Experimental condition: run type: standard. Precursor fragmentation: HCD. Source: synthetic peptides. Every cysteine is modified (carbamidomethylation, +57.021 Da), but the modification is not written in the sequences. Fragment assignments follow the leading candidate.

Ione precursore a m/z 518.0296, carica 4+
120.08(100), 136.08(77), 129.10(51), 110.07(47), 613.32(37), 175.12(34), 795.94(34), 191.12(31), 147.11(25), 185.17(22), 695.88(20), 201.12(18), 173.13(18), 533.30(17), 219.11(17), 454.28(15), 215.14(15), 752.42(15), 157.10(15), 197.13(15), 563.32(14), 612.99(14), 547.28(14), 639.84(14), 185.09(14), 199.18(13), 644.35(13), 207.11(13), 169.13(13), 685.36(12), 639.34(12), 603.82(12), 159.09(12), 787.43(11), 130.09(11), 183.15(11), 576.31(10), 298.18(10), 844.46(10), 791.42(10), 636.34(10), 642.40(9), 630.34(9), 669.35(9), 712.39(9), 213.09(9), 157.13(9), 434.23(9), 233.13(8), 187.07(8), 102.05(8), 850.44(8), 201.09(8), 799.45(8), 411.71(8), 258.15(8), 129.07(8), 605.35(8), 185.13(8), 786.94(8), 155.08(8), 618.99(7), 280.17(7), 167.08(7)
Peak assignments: 147.11 y1 +K | 434.23 y4 +TGE | 547.28 y9^2 | 603.82 y10^2 +I | 639.34 y11^2 +A | 695.88 y12^2 +L | 752.42 y13^2 +L | 795.94 y14^2 +S | 844.46 y15^2 +P | 563.32 y15^3 | 219.11 b2 +FA | 129.10 y1-18 | 130.09 y1-17 | 258.15 y2-18 | 630.34 y11-18^2 | 786.94 y14-18^2 | 787.43 y14-17^2 | 191.12 a2 | 157.10 int PS-28 | 157.13 int LA-28 | 167.08 int PS-18 | 173.13 int SL-28 | 185.09 int PS | 185.13 int LA | 187.07 int GE | 201.12 int SL | 280.17 int PSL-18 | 298.18 int PSL | 102.05 imm E | 110.07 imm H | 120.08 imm F | 136.08 imm Y | 639.84 y11^2 13C
Best hit: FAYPSLLAIHQRTHTGEK
Match probability: 0.99
Lower-ranked matches: none
Molecular formula: C94H145N27O26
Theoretical neutral mass: 2068.0854 Da
Precursor mass error: +1.9 ppm
Intensity explained: 63%
Bonds covered: 10 of 17
Residues the ladder does not order: F1-A2, H10-H14, T15-E17